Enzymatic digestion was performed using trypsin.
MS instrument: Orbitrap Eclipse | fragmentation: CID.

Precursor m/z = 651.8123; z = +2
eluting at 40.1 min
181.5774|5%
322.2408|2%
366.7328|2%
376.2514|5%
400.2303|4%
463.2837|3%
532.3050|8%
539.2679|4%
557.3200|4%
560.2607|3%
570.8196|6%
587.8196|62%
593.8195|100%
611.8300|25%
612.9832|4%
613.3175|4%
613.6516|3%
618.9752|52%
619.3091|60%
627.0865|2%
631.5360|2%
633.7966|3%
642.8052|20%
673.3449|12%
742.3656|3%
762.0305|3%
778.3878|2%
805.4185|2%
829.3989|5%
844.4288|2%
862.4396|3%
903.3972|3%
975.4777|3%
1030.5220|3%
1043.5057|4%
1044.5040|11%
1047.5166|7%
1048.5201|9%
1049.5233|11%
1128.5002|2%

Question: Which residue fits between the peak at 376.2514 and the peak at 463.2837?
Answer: Peak-to-peak difference 87.0323; matches serine (S), residue mass 87.0320.

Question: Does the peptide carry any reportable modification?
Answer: Yes, record a TMTpro tag on the N-terminus, phosphorylation on S3 and carbamidomethylation on C5.

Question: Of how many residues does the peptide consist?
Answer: Number of residues: 9.

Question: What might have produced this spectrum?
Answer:
  (tmtpro)-ASS(ph)LC(cam)GPAR, probability 99%

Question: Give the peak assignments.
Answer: 642.81 [precursor-H2O++], 673.34 [y6], 532.31 [b3-H3PO4], 829.40 [y8-H3PO4], 376.25 [b1], 400.23 [y4], 560.26 [y5], 1030.52 [b8-H3PO4], 742.37 [y7-H3PO4], 903.40 [b5], 463.28 [b2], 862.44 [b6-H3PO4], 805.42 [b5-H3PO4], 1128.50 [b8]

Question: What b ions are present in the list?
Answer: b1, b2, b5 and b8.

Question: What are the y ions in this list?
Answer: y4, y5 and y6.